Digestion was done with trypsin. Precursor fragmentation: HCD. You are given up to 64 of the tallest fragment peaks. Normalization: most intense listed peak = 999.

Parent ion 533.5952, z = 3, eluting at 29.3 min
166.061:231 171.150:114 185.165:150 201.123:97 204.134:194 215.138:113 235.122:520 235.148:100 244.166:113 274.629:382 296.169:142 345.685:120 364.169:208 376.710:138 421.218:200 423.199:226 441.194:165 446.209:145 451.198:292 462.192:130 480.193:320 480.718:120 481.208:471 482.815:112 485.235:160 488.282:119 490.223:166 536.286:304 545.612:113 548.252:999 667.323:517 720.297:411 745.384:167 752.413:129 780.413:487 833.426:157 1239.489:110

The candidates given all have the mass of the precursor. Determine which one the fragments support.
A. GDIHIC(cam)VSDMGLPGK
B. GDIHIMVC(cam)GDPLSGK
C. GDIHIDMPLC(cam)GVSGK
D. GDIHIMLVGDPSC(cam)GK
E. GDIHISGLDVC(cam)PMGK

GDIHIMLVGDPSC(cam)GK, candidate D. Compare the matched b and y ions: 3 for A, 4 for B, 3 for C, 10 for D and 3 for E.

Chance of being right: 99%
Marked peaks:
204.13 → y2
274.63 → y5²⁺
364.17 → y3
423.20 → b4
451.20 → y4
536.29 → b5
548.25 → y5
667.32 → b6
720.30 → y7
752.41 → a7
780.41 → b7